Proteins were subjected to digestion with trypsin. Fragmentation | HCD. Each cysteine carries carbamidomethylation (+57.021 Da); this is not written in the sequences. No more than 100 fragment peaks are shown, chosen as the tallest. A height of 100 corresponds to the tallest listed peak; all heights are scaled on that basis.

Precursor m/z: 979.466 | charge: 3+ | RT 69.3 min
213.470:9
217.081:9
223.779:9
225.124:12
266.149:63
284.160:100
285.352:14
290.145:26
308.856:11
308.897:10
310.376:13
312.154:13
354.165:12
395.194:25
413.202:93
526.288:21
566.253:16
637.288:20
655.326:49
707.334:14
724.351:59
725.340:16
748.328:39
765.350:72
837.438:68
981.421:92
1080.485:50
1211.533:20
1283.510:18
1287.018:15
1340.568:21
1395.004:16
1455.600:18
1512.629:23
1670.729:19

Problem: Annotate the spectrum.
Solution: y2 +DR (290.145); y4 +FE (566.253); y5 +A (637.288); y6 +Q (765.350); y8 +TD (981.421); y9 +V (1080.485); y10 +M (1211.533); y11 +E (1340.568); y12 +D (1455.600); y13 +G (1512.629); b2 +[Acetyl]-LQ (284.160); b3 +E (413.202); b4 +L (526.288); b5 +E (655.326); y6-NH3 (748.328); b2-H2O (266.149); b3-H2O (395.194); b6-H2O (724.351); b6-NH3 (725.340); b7-H2O (837.438); internal-ES (217.081)

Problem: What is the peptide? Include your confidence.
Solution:
- [Acetyl]-LQELESLIANLGTGDEMVTDQAFEDR (0.99)